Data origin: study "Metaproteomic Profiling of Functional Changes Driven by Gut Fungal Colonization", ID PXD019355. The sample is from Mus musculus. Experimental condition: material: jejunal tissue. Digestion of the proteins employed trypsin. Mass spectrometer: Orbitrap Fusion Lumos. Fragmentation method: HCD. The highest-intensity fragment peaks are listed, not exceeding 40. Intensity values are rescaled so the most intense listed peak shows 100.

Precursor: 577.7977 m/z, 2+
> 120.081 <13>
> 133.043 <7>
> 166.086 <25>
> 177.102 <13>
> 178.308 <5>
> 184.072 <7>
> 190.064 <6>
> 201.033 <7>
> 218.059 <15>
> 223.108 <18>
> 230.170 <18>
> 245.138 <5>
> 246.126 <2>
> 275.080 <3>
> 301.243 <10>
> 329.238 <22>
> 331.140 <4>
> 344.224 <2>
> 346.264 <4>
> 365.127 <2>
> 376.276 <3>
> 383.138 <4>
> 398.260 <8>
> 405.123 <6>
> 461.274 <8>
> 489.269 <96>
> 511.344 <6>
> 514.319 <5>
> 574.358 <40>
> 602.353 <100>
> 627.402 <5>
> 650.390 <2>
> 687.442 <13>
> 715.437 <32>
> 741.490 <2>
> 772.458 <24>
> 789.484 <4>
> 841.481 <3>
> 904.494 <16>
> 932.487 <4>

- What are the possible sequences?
  [TMT6plex]-VC[Carbamidomethyl]LIGC[Carbamidomethyl]GF
Match probability: 99%
Competing matches: none

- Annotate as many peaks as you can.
  y(1) +F (166.086) | y(2) +G (223.108) | y(3) +C[Carbamidomethyl] (383.138) | b(1) +[TMT6plex]-V (329.238) | b(2) +C[Carbamidomethyl] (489.269) | b(3) +L (602.353) | b(4) +I (715.437) | b(5) +G (772.458) | b(6) +C[Carbamidomethyl] (932.487) | y(3)-H2O (365.127) | a(1) (301.243) | a(2) (461.274) | a(3) (574.358) | a(4) (687.442) | a(6) (904.494) | int GC[Carbamidomethyl]-CO (190.064) | int GC[Carbamidomethyl] (218.059) | int GC[Carbamidomethyl]G (275.080) | Imm-F (120.081) | Imm-C(cam) (133.043) | tag ion (230.170)

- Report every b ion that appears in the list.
  b1, b2, b3, b4, b5 and b6.

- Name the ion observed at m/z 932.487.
  m/z 932.487 represents b(6), namely the first 6 residues (VCLIGC), charge 1+.

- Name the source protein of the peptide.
  All-trans-retinol dehydrogenase [NAD(+)] ADH4 (Adh4, Q9QYY9), residues 174 to 181; it is shared, with other genes numbering 1.